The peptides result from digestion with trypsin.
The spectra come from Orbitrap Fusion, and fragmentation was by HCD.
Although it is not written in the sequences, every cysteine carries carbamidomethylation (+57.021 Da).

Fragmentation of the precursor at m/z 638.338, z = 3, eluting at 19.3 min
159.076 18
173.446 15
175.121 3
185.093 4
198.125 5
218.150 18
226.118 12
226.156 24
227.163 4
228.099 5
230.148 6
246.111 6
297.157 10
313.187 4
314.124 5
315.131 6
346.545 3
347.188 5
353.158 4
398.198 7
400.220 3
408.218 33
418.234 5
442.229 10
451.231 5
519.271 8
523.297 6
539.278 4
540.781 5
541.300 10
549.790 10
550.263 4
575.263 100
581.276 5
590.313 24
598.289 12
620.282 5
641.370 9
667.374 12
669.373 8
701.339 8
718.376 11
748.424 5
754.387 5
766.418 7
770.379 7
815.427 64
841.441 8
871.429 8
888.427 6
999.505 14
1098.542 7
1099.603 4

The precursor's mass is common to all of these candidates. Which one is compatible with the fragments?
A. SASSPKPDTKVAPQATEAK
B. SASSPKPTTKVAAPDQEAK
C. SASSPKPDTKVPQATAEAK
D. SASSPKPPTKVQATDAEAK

C.

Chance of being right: 99%
Marked peaks: b(2) (159.076) | int SP (185.093) | int PQ-28 (198.125) | y(2) (218.150) | int PQ (226.118) | int PK (226.156) | b(3)-18 (228.099) | int TK (230.148) | b(3) (246.111) | int PQA (297.157) | int SPK (313.187) | b(4)-18 (315.131) | y(3) (347.188) | y(4)-18 (400.220) | y(8)^2+ (408.218) | y(4) (418.234) | int KPDT (442.229) | y(5) (519.271) | int PKPDT (539.278) | b(11)-18^2+ (540.781) | int PDTKV (541.300) | b(11)^2+ (549.790) | y(6) (590.313) | int PKPDTK (667.374) | y(7)-17 (701.339) | y(7) (718.376) | b(8) (770.379) | y(8) (815.427) | b(9) (871.429) | b(10) (999.505)